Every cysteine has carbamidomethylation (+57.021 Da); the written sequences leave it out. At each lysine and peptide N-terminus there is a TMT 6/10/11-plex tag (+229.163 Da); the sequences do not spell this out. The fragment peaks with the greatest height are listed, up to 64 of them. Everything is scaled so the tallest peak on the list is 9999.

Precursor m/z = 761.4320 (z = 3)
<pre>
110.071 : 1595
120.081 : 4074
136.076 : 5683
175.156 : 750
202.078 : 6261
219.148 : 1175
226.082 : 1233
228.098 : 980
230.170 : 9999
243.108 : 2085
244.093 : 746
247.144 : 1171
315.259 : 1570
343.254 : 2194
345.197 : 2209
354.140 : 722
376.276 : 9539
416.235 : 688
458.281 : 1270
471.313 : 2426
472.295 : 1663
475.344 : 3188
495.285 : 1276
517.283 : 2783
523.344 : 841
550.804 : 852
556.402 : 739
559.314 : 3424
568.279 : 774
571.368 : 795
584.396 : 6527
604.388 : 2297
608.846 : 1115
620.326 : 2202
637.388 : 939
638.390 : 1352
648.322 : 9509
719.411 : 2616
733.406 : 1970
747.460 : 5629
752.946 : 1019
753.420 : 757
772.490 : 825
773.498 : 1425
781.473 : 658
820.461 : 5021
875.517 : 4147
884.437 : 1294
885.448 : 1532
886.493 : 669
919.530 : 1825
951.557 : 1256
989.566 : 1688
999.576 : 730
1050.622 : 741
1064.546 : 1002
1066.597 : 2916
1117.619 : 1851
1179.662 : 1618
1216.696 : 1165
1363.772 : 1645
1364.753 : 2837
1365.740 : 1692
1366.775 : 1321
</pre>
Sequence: IQLYQNQVFVTDEVK
Posterior probability: 99%
PTMs: only the fixed ones | Theoretical neutral mass: 2281.2724 Da | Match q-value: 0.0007
Peaks accounted for:
| m/z | ion |
|---|---|
| 376.28 | y1 |
| 475.34 | y2 |
| 604.39 | y3 |
| 719.41 | y4 |
| 820.46 | y5 |
| 919.53 | y6 |
| 1066.60 | y7 |
| 343.25 | b1 |
| 471.31 | b2 |
| 584.40 | b3 |
| 747.46 | b4 |
| 875.52 | b5 |
| 989.57 | b6 |
| 1117.62 | b7 |
| 1216.70 | b8 |
| 315.26 | a1 |
| 556.40 | a3 |
| 219.15 | int(VF-CO) |
| 243.11 | int(QN) |
| 247.14 | int(VF) |
| 120.08 | imm(F) |
| 136.08 | imm(Y) |
| 230.17 | cleaved tag |

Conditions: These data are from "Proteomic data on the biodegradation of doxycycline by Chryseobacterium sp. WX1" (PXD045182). Organism(s): Chryseobacterium sp. P567. Conditions of this sample: strain: WX1; material: cells; time: 24 h; medium: doxycycline degradation medium. The peptides come from proteins digested with trypsin. MS instrument: Orbitrap Exploris 480 | fragmentation: HCD.